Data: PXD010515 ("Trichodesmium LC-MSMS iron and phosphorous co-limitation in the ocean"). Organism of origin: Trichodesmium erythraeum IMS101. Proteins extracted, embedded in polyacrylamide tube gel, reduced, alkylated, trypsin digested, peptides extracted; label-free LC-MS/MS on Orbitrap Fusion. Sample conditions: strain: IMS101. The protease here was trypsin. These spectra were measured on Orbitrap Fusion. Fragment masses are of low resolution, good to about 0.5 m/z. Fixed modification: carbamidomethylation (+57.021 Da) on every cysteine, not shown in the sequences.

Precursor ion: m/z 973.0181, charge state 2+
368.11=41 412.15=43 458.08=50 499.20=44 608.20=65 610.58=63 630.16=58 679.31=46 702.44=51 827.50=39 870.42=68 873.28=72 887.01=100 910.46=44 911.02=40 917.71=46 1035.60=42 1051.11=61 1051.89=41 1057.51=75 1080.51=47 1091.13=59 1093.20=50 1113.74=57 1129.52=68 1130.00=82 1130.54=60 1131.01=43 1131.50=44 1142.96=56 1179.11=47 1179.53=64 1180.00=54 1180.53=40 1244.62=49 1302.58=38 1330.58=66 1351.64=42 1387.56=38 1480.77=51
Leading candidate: NPNRPIASFVFSGPTGVGK - 0.60 or none of these - 0.40
Precursor neutral mass: 1944.022 Da
Annotated peaks:
368.11=41 [n/a] 412.15=43 [n/a] 458.08=50 [n/a] 499.20=44 [n/a] 608.20=65 [n/a] 610.58=63 [n/a] 630.16=58 [n/a] 679.31=46 [n/a] 702.44=51 [y8] 827.50=39 [n/a] 870.42=68 [n/a] 873.28=72 [n/a] 887.01=100 [n/a] 910.46=44 [n/a] 911.02=40 [n/a] 917.71=46 [n/a] 1035.60=42 [n/a] 1051.11=61 [n/a] 1051.89=41 [n/a] 1057.51=75 [n/a] 1080.51=47 [n/a] 1091.13=59 [n/a] 1093.20=50 [n/a] 1113.74=57 [n/a] 1129.52=68 [n/a] 1130.00=82 [n/a] 1130.54=60 [n/a] 1131.01=43 [n/a] 1131.50=44 [n/a] 1142.96=56 [n/a] 1179.11=47 [n/a] 1179.53=64 [n/a] 1180.00=54 [n/a] 1180.53=40 [n/a] 1244.62=49 [n/a] 1302.58=38 [n/a] 1330.58=66 [b12] 1351.64=42 [n/a] 1387.56=38 [b13] 1480.77=51 [n/a]